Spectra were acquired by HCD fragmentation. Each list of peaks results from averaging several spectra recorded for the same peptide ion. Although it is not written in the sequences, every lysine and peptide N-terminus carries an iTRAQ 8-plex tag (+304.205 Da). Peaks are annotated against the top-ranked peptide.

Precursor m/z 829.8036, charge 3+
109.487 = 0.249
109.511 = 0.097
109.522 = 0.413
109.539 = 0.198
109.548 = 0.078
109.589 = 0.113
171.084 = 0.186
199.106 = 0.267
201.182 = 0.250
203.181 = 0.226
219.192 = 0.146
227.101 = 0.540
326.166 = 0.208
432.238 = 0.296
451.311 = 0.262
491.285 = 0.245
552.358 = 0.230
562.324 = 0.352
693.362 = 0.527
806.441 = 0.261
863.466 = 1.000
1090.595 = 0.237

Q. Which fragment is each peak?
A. 451.311 y1, 552.358 y2, 491.285 b1, 562.324 b2, 693.362 b3, 806.441 b4, 863.466 b5, 1090.595 b8, 199.106 PE-28 internal, 227.101 PE internal, 326.166 PEV internal

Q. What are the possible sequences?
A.
  WAMLGVAGM[Oxidation]LLPEVFTK | firm

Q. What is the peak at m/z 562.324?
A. mz=562.324; ion=b2; description=the first 2 residues (WA), charge 1+

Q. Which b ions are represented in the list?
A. b1, b2, b3, b4, b5 and b8.

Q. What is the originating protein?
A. Chlorophyll a-b binding protein 4, chloroplastic (LHCA4, P27521), residues 102 to 118.

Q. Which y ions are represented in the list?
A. y1 and y2.